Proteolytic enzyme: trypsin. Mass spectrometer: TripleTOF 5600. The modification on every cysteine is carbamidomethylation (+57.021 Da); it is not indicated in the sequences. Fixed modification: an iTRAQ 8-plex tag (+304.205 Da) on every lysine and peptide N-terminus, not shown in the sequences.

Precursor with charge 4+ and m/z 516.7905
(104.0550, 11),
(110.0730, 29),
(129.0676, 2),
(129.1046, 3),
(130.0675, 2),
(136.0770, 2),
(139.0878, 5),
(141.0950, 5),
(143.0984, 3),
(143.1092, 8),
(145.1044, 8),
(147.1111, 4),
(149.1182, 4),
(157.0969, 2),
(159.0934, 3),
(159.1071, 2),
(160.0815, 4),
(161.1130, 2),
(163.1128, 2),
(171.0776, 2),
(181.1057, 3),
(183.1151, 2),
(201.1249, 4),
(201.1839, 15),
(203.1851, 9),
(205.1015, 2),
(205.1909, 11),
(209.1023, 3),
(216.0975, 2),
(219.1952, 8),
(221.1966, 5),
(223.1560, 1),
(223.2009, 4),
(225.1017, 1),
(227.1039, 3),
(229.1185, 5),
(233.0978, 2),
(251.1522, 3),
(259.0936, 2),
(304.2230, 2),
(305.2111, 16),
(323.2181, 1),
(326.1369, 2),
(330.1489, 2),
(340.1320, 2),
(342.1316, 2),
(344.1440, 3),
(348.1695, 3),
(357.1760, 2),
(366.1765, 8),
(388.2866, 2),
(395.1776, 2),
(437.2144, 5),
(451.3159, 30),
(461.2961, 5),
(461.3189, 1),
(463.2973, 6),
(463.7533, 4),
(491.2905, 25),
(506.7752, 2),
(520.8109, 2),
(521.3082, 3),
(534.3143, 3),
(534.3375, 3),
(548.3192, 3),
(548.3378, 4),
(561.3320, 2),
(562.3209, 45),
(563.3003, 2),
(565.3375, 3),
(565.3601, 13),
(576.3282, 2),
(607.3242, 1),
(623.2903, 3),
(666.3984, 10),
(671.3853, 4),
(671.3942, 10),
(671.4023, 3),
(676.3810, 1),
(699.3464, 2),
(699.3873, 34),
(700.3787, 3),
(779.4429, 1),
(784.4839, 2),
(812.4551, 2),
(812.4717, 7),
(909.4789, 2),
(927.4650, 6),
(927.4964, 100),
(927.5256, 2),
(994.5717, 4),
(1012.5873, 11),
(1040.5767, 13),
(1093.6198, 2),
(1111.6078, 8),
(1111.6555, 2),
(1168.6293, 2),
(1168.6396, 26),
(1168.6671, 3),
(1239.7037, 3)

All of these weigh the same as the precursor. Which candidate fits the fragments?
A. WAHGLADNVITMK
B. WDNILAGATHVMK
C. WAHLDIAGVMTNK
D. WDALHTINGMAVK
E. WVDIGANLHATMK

WAHLDIAGVMTNK, labeled C. How many b and y ions does each candidate match? 4 for A, 2 for B, 11 for C, 3 for D and 2 for E.

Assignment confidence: 99%
Fragment matches:
y1 +K	451.3159
y2 +N	565.3601
y3 +T	666.3984
b1 +W	491.2905
b2 +A	562.3209
b3 +H	699.3873
b4 +L	812.4717
b5 +D	927.4964
b6 +I	1040.5767
b7 +A	1111.6078
b8 +G	1168.6396
y2-NH3	548.3378
y4-H2O	779.4429
b5-H2O	909.4789
b7-H2O	1093.6198
a1	463.2973
a2	534.3375
a3	671.3942
a6	1012.5873
int(GV)	157.0969
int(LD-CO)	201.1249
int(AH)	209.1023
int(TN)	216.0975
int(LD)	229.1185
int(DIAG)	357.1760
int(HLD)	366.1765
int(AHLD)	437.2144
Imm-M	104.0550
Imm-H	110.0730
Imm-W	159.0934
whole tag	305.2111